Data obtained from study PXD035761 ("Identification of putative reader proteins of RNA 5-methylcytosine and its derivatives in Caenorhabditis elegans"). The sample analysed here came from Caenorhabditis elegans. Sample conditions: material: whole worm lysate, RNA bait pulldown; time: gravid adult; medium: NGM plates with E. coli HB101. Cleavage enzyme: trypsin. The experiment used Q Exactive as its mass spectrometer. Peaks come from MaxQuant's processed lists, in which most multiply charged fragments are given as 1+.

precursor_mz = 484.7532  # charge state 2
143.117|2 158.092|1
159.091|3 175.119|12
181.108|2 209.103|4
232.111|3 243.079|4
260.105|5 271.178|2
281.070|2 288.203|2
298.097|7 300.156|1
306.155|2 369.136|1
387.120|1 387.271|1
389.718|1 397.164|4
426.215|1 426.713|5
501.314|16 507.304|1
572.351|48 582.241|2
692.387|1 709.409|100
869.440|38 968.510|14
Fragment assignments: y1+ +R 175.119 | y2+ +I 288.203 | y3+ +V 387.271 | y4+ +N 501.314 | y5+ +A 572.351 | y6+ +H 709.409 | y7+ +C(cam) 869.440 | b2+ +VC(cam) 260.105 | b3+ +H 397.164 | b5+ +AN 582.241 | y1-NH3+ 158.092 | y2-NH3+ 271.178 | y6-NH3+ 692.387 | y7-NH3++ 426.713 | a2+ 232.111 | precursor+ 968.510 | internal HA-CO 181.108 | internal HA 209.103 | internal C(cam)H 298.097 | internal C(cam)HA 369.136
First choice: VC(cam)HANVIR
How sure: fairly high
PTMs: carbamidomethylation on C2
Chemical formula: C40H69N15O11S
Monoisotopic mass: 967.5022 Da
Precursor error: -10.6 ppm
Intensity explained: 93%
Bond coverage: 7 of 7
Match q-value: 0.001
From protein: Serine/threonine-protein phosphatase Pgam5, mitochondrial (pgam-5, Q09422)
Cleavage: one end was not made by the enzyme
Order taken from the database: none